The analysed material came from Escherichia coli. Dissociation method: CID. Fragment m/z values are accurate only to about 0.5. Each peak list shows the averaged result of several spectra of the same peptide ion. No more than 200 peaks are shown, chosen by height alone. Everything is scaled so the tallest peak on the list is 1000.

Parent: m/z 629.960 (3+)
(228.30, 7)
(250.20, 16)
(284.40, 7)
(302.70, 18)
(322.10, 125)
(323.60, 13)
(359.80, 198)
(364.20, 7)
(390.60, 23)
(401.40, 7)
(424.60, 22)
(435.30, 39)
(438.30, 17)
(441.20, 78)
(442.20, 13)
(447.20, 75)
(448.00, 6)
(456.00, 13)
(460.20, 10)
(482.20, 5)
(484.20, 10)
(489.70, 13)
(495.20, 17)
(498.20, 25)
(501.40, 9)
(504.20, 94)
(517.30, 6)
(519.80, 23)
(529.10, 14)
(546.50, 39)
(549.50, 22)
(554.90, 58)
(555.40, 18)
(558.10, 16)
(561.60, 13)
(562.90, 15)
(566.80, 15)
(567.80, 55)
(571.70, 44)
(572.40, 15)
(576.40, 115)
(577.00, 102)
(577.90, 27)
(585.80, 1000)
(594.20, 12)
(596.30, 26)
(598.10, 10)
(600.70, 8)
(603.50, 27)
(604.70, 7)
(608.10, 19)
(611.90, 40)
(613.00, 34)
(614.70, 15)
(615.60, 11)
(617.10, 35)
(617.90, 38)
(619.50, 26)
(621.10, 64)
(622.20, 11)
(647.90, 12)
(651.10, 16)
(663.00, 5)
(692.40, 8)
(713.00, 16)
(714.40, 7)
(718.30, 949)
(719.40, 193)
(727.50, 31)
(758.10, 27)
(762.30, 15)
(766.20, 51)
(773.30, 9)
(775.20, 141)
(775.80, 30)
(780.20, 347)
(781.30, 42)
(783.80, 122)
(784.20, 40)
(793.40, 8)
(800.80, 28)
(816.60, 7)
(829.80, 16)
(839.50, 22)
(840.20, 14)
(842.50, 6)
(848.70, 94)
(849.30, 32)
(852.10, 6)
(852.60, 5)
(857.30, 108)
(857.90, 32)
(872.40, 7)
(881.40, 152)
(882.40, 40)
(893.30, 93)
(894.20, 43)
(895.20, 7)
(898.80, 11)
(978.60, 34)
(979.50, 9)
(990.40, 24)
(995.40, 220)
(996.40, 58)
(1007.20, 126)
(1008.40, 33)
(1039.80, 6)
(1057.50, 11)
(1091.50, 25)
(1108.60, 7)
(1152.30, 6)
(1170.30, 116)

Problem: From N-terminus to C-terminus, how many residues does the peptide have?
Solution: The peptide is 15 residues long.

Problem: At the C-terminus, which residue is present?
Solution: It is arginine (R).

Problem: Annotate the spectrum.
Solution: 322.10 y(2), 435.30 y(3), 718.30 y(5), 359.80 y(5) 2+, 881.40 y(6), 441.20 y(6) 2+, 995.40 y(7), 498.20 y(7) 2+, 554.90 y(8) 2+, 780.20 b(7), 390.60 b(7) 2+, 893.30 b(8), 447.20 b(8) 2+, 1007.20 b(9), 504.20 b(9) 2+, 1170.30 b(10), 585.80 b(10) 2+, 783.80 b(13) 2+, 857.30 b(14) 2+, 1091.50 y(8)-NH3, 775.20 b(13)-NH3 2+ or b(13)-H2O 2+, 848.70 b(14)-H2O 2+ or b(14)-NH3 2+, 719.40 y(5) isotope, 781.30 b(7) isotope, 882.40 y(6) isotope, 894.20 b(8) isotope, 996.40 y(7) isotope

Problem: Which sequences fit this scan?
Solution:
  HEPDDGEINYPWLFR | 0.99

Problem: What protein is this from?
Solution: 2-oxo-tetronate isomerase (otnI, Q46891), residues 212 to 226.

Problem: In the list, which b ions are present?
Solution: b7, b8, b9, b10, b13 and b14.